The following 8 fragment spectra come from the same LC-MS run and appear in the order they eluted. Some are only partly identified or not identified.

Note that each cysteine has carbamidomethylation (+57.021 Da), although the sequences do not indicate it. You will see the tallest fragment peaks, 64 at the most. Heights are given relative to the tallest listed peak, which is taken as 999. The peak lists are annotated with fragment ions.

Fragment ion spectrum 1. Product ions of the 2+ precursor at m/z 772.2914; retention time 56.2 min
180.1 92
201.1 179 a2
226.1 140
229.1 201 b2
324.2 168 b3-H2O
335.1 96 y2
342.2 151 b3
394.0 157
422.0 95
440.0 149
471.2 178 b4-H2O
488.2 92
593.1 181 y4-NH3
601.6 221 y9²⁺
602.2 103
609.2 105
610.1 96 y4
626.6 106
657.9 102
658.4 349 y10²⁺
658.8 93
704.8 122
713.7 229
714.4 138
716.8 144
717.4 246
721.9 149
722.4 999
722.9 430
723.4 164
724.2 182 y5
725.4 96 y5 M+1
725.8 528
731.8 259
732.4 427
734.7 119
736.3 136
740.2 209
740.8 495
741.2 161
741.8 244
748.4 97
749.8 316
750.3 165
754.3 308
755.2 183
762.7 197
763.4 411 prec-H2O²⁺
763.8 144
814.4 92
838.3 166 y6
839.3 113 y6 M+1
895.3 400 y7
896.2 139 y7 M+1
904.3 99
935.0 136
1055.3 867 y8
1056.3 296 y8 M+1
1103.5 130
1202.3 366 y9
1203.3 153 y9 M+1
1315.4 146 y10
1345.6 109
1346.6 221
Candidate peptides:
#1 EVLM(ox)CGNNN(deam)CCR (confidence 35%)
#2 EVLM(ox)CGNN(deam)NCCR (confidence 30%)
#3 EVLM(ox)CGN(deam)NNCCR (confidence 30%)
Source protein: DNA (cytosine-5)-methyltransferase 3A (Dnmt3a, O88508)
Precursor neutral mass: 1542.568 Da

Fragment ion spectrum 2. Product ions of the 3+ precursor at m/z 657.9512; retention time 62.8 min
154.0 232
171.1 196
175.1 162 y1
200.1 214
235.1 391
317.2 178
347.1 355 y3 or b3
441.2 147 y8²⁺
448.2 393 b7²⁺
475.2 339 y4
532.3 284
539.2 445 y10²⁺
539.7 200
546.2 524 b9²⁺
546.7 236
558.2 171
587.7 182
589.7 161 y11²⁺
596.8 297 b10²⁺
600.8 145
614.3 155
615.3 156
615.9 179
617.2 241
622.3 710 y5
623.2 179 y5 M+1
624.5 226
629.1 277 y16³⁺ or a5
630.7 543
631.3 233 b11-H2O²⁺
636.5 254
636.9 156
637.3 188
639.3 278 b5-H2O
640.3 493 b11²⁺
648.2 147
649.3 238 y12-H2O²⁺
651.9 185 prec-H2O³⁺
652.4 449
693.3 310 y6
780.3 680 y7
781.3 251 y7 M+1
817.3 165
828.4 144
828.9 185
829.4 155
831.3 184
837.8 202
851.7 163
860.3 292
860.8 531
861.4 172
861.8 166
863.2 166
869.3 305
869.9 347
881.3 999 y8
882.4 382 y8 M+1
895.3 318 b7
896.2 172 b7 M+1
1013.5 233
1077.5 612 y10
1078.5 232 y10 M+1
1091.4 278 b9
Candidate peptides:
#1 SMQM(diox)FHTPVTSAM(ox)QGDR (confidence 55%)
#2 SM(diox)QMFHTPVTSAM(ox)QGDR (confidence 30%)
#3 none of these (confidence 15%)
Source protein: Selenocysteine-specific elongation factor (Eefsec, Q9JHW4)
Precursor neutral mass: 1970.832 Da

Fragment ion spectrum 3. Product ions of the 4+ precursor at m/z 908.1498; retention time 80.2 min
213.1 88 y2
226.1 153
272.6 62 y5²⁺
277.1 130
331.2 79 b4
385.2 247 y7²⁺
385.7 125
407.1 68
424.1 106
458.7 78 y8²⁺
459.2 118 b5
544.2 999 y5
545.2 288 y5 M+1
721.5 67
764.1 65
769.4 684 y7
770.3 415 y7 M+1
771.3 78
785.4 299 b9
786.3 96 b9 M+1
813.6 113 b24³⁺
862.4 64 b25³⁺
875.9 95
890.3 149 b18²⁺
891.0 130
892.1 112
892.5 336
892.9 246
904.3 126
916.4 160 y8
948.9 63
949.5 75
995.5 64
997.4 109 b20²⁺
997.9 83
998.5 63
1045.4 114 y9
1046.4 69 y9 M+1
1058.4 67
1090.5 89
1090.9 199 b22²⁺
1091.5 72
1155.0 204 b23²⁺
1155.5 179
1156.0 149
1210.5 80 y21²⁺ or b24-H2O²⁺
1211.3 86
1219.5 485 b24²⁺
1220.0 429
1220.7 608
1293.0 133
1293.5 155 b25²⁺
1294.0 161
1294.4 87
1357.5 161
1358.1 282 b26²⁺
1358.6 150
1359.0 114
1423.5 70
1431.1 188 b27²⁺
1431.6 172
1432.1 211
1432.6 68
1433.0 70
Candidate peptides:
#1 GSGEKPASAPVDDTESLHSQGEEEFEM(ox)PQPPHGH (confidence 90%)
Monoisotopic mass: 3628.5648 Da
Error: +1.4 ppm
Precursor neutral mass: 3628.570 Da

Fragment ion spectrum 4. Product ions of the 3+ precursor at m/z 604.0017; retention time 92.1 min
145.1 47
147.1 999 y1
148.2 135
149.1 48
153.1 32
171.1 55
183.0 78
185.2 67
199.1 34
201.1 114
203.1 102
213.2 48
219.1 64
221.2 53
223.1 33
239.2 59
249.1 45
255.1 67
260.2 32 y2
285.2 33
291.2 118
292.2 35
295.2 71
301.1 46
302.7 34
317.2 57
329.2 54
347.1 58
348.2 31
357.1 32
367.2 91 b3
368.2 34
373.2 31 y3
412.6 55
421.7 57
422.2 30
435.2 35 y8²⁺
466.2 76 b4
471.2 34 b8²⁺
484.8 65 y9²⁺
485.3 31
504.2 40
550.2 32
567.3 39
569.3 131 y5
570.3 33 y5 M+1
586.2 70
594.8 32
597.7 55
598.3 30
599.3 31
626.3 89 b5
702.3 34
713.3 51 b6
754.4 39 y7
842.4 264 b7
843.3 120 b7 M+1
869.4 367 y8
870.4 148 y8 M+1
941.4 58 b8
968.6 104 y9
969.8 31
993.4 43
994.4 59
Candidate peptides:
#1 RPLVCSEVN(deam)GQPVLLK (confidence 98%)
Monoisotopic mass: 1808.9819 Da
Error: +0.8 ppm
Source protein: Serine/threonine-protein kinase 31 (Stk31, Q99MW1)
Precursor neutral mass: 1808.983 Da

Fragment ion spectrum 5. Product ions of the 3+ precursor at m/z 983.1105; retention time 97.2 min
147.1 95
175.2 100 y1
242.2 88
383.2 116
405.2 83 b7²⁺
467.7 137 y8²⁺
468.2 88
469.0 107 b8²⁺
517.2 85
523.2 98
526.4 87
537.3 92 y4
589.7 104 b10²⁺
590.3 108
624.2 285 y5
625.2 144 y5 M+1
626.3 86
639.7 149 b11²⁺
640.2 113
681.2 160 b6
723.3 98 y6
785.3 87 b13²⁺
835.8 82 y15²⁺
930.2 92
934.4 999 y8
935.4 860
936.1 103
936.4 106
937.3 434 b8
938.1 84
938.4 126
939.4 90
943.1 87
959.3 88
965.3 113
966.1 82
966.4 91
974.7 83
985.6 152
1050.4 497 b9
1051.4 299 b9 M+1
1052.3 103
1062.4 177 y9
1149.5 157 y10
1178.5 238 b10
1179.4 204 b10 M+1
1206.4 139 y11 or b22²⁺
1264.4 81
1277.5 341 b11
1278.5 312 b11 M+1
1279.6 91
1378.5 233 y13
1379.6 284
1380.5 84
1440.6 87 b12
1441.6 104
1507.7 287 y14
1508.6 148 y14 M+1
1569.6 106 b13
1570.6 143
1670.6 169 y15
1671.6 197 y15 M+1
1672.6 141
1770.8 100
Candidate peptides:
#1 DHANDQQQIQVYEN(deam)GGSQPNVSSQFR (confidence 98%)
Monoisotopic mass: 2946.3129 Da
Error: -1.1 ppm
Source protein: Testis-expressed protein 10 (Tex10, Q3URQ0)
Precursor neutral mass: 2946.310 Da

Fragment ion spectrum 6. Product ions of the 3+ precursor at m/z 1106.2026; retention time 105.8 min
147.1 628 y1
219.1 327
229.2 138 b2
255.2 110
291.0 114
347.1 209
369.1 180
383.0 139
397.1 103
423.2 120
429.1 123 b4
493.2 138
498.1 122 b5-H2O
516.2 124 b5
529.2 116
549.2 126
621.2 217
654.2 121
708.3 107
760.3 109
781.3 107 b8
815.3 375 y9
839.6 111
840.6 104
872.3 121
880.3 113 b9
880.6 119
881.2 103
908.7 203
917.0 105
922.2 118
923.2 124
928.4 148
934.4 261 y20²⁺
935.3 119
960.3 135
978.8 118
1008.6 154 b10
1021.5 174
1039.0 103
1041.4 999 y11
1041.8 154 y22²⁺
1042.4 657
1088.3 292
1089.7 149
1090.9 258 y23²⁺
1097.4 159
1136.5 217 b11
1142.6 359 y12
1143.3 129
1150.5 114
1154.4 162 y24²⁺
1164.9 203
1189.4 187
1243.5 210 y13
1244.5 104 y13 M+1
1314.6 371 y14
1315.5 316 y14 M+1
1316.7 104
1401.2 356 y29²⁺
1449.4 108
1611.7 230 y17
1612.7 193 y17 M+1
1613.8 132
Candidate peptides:
#1 VEEASPPAVQQPTDPASPTVATTPEPVGGDAGDK as its M+1 isotope (confidence 90%)
Monoisotopic mass: 3314.5790 Da
Source protein: DNA (cytosine-5)-methyltransferase 3A (Dnmt3a, O88508)
Precursor neutral mass: 3315.586 Da (M+1 peak)

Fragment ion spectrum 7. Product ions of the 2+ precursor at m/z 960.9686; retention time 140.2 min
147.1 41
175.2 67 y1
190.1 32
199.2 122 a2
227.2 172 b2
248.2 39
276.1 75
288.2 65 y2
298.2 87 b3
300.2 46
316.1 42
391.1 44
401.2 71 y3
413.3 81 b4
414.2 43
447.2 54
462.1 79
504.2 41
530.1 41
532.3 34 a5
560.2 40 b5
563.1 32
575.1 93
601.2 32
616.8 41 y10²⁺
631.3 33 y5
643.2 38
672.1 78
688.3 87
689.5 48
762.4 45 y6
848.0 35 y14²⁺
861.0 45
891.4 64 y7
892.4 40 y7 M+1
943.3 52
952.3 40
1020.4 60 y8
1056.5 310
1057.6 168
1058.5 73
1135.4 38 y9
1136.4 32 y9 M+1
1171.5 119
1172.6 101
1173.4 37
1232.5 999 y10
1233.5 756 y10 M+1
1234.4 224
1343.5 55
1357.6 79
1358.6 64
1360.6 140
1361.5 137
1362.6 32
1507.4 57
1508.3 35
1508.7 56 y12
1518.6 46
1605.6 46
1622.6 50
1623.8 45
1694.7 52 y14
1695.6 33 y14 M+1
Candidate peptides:
#1 ILADFQ(deam)PDEEMTEILR (confidence 98%)
Monoisotopic mass: 1919.9186 Da
Error: +2.1 ppm
Source protein: Breast cancer anti-estrogen resistance protein 3 homolog (Bcar3, Q9QZK2)
Precursor neutral mass: 1919.923 Da

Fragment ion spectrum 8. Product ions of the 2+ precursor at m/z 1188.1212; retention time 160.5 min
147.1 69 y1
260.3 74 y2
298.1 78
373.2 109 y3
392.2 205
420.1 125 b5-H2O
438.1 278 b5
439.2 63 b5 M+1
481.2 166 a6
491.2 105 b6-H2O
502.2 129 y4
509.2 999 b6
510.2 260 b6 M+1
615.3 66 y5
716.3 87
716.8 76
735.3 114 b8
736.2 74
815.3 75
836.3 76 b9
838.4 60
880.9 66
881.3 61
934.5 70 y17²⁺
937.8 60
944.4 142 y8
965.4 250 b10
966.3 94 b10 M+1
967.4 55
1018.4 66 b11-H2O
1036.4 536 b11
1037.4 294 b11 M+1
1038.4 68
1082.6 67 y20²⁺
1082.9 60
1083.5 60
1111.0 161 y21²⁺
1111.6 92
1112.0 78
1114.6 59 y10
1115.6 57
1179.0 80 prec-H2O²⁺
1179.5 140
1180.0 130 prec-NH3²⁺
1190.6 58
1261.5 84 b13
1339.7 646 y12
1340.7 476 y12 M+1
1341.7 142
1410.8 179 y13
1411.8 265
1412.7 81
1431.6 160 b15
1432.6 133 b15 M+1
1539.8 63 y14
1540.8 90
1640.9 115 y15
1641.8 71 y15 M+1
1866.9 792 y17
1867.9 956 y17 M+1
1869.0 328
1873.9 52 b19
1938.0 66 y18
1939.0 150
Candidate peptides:
#1 PGGPEAPETEAPQGISELIELLK (confidence 99%)
Monoisotopic mass: 2374.2268 Da
Error: +0.5 ppm
Source protein: Selenocysteine-specific elongation factor (Eefsec, Q9JHW4)
Precursor neutral mass: 2374.228 Da

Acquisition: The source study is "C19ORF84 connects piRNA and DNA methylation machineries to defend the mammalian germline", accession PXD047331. Taxon: Mus musculus. The study examines how the piRNA pathway directs DNA methylation of young transposons in the male mouse germline, identifying C19ORF84 as a partner of SPOCD1 that links it to the de novo methylation machinery. Immunoprecipitation-mass spectrometry of tagged germline proteins was used to define interactors; this run is an HA-tagged DNMT3L pull-down. Cleaved with trypsin. Instrument = Orbitrap Fusion Lumos; fragmentation = HCD. Fragment tolerance: 0.5 m/z.